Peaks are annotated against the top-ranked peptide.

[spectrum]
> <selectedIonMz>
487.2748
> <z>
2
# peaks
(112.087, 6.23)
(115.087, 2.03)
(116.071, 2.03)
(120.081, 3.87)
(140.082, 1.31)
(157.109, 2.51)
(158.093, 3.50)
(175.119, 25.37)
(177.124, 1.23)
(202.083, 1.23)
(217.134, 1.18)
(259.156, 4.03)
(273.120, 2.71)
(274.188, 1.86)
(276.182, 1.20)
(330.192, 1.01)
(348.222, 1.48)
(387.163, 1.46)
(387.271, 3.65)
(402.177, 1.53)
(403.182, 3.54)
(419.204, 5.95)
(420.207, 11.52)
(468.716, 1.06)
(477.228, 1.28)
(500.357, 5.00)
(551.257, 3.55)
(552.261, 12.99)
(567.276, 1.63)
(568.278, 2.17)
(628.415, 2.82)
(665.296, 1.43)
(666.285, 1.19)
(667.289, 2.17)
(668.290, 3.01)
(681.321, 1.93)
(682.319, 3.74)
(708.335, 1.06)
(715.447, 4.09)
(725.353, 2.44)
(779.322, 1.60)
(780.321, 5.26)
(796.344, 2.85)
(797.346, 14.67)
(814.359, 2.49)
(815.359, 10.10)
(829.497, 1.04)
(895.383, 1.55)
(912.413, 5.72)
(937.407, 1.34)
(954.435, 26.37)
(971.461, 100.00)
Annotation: 175.119 y1, 112.087 imm. R-NH3, 500.357 y4, 715.447 y6, 387.271 y3, 158.093 y1-NH3, 628.415 y5, 157.109 y1-H2O, 274.188 y2, 829.497 y7
Putative peptide: GSNSQLLVR - confident, 99%
Chemical formula: C40H72N14O14 | Precursor error: -0.2 ppm | Bonds covered: 7 of 8 | Species: Trypanosoma brucei | Stretches of unproven order: G1-S2

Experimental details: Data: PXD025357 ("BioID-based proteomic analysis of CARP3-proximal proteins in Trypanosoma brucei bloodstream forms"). Biological source: Trypanosoma brucei. Sample conditions: material: cells; time: bloodstream form. Proteins were subjected to digestion with trypsin. Mass spectrometer: Q Exactive. The peak lists were processed by MaxQuant, which moves fragments of known charge to their 1+ m/z.